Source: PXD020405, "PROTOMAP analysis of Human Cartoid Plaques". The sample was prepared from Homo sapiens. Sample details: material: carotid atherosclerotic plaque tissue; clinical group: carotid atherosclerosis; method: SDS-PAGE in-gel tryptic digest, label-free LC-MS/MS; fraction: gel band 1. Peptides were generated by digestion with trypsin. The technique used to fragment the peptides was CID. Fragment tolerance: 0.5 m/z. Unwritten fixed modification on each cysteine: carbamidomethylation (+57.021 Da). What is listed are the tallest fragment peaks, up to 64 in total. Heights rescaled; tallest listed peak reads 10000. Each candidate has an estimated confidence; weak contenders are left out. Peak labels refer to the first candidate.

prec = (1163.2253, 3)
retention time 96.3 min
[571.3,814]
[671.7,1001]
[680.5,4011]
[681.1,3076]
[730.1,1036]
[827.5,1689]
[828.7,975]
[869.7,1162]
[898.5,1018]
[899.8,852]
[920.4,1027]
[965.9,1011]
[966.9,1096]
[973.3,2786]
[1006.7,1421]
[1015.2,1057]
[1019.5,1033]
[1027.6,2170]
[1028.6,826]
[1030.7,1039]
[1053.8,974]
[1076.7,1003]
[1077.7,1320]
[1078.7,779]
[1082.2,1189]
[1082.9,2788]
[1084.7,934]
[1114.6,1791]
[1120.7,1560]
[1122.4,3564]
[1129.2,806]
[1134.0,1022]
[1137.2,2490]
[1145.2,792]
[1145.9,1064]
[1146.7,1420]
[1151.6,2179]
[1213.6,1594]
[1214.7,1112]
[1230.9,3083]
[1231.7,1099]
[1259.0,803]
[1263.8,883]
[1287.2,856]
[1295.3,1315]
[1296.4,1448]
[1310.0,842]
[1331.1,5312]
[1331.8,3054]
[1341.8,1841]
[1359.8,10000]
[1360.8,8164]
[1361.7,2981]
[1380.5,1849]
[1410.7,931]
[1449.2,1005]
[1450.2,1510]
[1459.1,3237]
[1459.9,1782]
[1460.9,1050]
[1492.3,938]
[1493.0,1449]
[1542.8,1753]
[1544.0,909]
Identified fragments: 571.3 = y4; 869.7 = y7; 1006.7 = y8; 1077.7 = y9; 1359.8 = y12; 680.5 = y12^2; 730.1 = y13^2; 1230.9 = y22^2; 1331.1 = y24^2; 1493.0 = y27^2; 827.5 = b8; 898.5 = b9; 1027.6 = b10; 1084.7 = b11; 1213.6 = b12; 1542.8 = b15; 1341.8 = y12-H2O; 1459.1 = y13 or b28^2; 1028.6 = b10 13C; 1214.7 = b12 13C; 1360.8 = y12 13C; 1544.0 = b15 13C
Candidate: IESSSSHVAEGETLDLN[+0.9840]CVVPGQAHAQVTWHK
Certainty: 0.75
Not ruled out: IESSSSHVAEGETLDLNCVVPGQ[+0.9840]AHAQVTWHK - 0.10
Measured neutral mass: 3486.654 Da